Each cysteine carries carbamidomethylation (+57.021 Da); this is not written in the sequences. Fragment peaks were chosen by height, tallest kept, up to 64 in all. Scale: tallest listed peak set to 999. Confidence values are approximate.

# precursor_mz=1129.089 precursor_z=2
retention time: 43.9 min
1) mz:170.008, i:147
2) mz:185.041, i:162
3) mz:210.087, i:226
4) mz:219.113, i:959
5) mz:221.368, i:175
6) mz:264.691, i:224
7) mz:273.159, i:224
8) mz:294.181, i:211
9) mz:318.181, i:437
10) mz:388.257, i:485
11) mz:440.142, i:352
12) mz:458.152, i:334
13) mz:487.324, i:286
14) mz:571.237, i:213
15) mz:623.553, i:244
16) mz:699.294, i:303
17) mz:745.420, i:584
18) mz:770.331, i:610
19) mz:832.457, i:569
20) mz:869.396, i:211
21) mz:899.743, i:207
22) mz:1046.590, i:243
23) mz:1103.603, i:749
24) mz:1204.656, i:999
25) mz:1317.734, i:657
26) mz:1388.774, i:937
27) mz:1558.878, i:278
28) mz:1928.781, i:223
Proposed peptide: [Carbamyl]-ANNDIQAVALTGTLSGSNVGALK
Posterior probability: 50%
Close rivals: -
Observed mass: 2256.163 Da
Ion assignments: 388.26 (y4+), 487.32 (y5+), 571.24 (b5+), 699.29 (b6+), 745.42 (y8+), 770.33 (b7+), 832.46 (y9+), 869.40 (b8+), 1046.59 (y11+), 1103.60 (y12+), 1204.66 (y13+), 1317.73 (y14+), 1388.77 (y15+), 1558.88 (y17+)

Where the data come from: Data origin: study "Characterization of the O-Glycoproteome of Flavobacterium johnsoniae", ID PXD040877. Species: Flavobacterium johnsoniae UW101. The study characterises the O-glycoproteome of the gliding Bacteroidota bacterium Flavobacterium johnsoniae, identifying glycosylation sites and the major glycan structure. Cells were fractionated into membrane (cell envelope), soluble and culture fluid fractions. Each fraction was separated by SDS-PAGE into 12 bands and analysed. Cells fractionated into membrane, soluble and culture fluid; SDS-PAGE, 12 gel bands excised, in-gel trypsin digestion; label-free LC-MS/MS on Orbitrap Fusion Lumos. Sample details: strain: UW101; extract: SDS-PAGE gel bands, trypsin digest. Proteins were cut into peptides with trypsin. Mass spectrometer used: Orbitrap Fusion Lumos.